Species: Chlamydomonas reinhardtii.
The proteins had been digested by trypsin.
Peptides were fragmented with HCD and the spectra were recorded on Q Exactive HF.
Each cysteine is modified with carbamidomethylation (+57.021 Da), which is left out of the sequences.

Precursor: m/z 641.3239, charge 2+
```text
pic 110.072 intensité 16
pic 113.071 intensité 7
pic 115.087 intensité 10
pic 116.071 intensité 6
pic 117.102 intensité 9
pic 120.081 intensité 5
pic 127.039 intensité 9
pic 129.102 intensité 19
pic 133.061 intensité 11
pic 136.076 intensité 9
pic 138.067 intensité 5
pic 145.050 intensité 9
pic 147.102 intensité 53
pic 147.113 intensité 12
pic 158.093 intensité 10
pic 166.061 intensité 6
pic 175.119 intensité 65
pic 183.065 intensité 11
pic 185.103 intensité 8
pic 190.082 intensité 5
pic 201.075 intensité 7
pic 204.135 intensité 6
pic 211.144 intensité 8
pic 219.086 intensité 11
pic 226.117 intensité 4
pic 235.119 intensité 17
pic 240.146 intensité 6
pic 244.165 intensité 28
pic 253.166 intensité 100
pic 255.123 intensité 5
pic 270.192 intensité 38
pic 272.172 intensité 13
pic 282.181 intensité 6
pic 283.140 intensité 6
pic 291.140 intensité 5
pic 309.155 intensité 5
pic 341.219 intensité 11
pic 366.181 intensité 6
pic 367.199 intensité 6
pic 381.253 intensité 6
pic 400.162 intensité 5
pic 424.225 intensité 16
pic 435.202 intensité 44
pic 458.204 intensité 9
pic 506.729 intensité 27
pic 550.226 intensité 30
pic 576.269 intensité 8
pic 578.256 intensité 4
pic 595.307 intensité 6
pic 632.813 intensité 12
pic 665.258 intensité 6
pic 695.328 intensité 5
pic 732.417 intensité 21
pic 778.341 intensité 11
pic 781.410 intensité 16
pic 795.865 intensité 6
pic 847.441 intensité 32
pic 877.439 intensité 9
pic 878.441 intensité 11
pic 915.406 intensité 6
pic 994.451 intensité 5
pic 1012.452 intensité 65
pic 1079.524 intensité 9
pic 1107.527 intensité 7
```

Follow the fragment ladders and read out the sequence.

The neutral mass is 1280.633 Da for the 2+ precursor at m/z 641.3239.

Reading the y ions from the C-terminus, with water plus a proton (19.018) as the start:
y1 175.119: +156.101 = R
y3 435.202: +260.083 = a gap that fits E + M (order open)
y4 550.226: +115.024 = D
y5 665.258: +115.032 = D
y6 778.341: +113.083 = L/I
y7 915.406: +137.065 = H
y8 1012.452: +97.046 = P
Final y -> MH+: 269.19 = a gap that fits L/I + R (order open)

b series read N-terminus first; origin at a proton (1.007):
b2 270.192: +269.185 = a gap that fits L/I + R (order open)
b ion 732.417: +462.225 = unidentified residues
b ion 847.441: +115.024 = D
b ion 1107.527: +260.086 = a gap that fits E + M (order open)
Delta (MH+ - H2O - last b): 156.10 = R

Together the steps give [gap 269.185]PHLDD[gap 260.086]R, with each open stretch written as its mass. Each L may be isoleucine.

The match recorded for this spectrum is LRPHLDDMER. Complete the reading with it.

Gap 269.185 -> LR (269.185)
Gap 260.086 -> ME (260.083)
Whole peptide: calculated 1280.630 Da, measured 1280.633.

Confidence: 99%
Peak identities: 110.072 [Imm-H], 158.093 [y1-NH3], 175.119 [y1], 235.119 [internal PH], 253.166 [b2-NH3], 270.192 [b2], 366.181 [internal HLD], 424.225 [b7++], 435.202 [y3], 458.204 [y7++], 506.729 [y8++], 550.226 [y4], 576.269 [y9-NH3++], 578.256 [internal PHLDD], 632.813 [precursor-NH3++], 665.258 [y5], 732.417 [b6], 778.341 [y6], 847.441 [b7], 915.406 [y7], 994.451 [y8-H2O], 1012.452 [y8], 1079.524 [a9], 1107.527 [b9]